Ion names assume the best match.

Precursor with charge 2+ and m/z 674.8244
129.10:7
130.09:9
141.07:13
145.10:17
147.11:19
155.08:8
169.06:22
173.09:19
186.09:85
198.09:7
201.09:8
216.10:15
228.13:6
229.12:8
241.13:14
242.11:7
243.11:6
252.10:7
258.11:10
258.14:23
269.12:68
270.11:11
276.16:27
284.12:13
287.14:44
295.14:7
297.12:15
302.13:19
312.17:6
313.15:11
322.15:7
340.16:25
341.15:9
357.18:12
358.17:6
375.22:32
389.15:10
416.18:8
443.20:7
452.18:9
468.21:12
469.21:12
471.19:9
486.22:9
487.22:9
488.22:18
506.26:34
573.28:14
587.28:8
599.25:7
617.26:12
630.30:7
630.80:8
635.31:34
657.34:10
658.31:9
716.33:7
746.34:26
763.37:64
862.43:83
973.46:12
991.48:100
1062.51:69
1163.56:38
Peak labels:
* 147.11 = y(1)
* 276.16 = y(2)
* 375.22 = y(3)
* 506.26 = y(4)
* 635.31 = y(5)
* 763.37 = y(6)
* 862.43 = y(7)
* 991.48 = y(8)
* 1062.51 = y(9)
* 1163.56 = y(10)
* 186.09 = b(2)
* 287.14 = b(3)
* 358.17 = b(4)
* 487.22 = b(5)
* 129.10 = y(1)-H2O
* 130.09 = y(1)-NH3
* 258.14 = y(2)-H2O
* 746.34 = y(6)-NH3
* 973.46 = y(8)-H2O
* 573.28 = y(10)-H2O^2
* 630.30 = y(11)-H2O^2
* 169.06 = b(2)-NH3
* 269.12 = b(3)-H2O
* 270.11 = b(3)-NH3
* 340.16 = b(4)-H2O
* 341.15 = b(4)-NH3
* 469.21 = b(5)-H2O
* 145.10 = int TA-CO
* 155.08 = int TA-H2O
* 173.09 = int TA
* 198.09 = int NT-H2O
* 201.09 = int AE
* 216.10 = int NT
* 228.13 = int VQ
* 229.12 = int EV
* 258.11 = int QE
* 284.12 = int TAE-H2O
* 302.13 = int TAE
* 357.18 = int EVQ
* 389.15 = int QEM
* 416.18 = int NTAE
* 486.22 = int EVQE
* 488.22 = int VQEM
* 630.80 = y(11)-H2O^2 M+1
Interpretation: ANTAEVQEMVEK - 99%
Mods: none; Mass error: +0.2 ppm; Matched intensity: 85%; Bond coverage: 10 of 11; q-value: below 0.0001; Order not fixed by the main ion series: A1-N2

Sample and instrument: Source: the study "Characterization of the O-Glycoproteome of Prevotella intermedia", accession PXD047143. In terms of species, the sample is from Prevotella intermedia ATCC 25611 = DSM 20706. Recorded for this sample: strain: ATCC 25611. Peptides were produced with trypsin as the protease. Which instrument? Orbitrap Fusion Lumos.